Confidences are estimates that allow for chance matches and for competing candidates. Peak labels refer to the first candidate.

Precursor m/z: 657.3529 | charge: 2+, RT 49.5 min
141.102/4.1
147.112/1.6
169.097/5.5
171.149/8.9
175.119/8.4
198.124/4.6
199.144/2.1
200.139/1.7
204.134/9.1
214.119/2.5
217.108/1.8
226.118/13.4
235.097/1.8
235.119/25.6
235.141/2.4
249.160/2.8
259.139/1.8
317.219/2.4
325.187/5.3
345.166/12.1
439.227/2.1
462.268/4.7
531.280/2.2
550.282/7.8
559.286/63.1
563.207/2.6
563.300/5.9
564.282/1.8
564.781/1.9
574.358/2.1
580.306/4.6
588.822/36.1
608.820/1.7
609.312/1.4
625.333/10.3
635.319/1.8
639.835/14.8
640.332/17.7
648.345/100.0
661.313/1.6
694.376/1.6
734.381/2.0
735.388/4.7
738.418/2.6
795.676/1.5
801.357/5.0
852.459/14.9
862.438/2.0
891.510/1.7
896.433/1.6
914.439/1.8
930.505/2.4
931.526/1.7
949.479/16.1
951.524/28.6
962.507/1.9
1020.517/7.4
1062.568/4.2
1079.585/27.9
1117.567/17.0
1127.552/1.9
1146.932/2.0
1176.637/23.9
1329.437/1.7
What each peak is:
| m/z | ion |
|---|---|
| 175.119 | y1 |
| 462.268 | y4 |
| 625.333 | y5 |
| 738.418 | y6 |
| 852.459 | y7 |
| 951.524 | y8 |
| 1079.585 | y9 |
| 1176.637 | y10 |
| 588.822 | y10++ |
| 235.119 | b2 |
| 259.139 | y2-NH3 |
| 1062.568 | y9-NH3 |
| 580.306 | y10-NH3++ |
| 217.108 | b2-H2O |
| 345.166 | b3-H2O |
| 1020.517 | b9-H2O |
| 648.345 | prec-H2O++ |
| 198.124 | int. PQ-CO |
| 214.119 | int. VN |
| 226.118 | int. PQ |
| 325.187 | int. PQV |
| 439.227 | int. PQVN |
ID: HPQVNIYSVTR (99%)
Modified residues: none; Molecular formula: C58H92N18O17; Protein match: Fascin (FSCN1, Q16658); Precursor neutral mass: 1312.691 Da

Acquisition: Material from Homo sapiens was analysed. Recorded for this sample: strain: NB4; material: cells; medium: RPMI-1640; method: label-free nanoLC-MS/MS, Q Exactive, Top10 HCD. The data were collected using HCD fragmentation.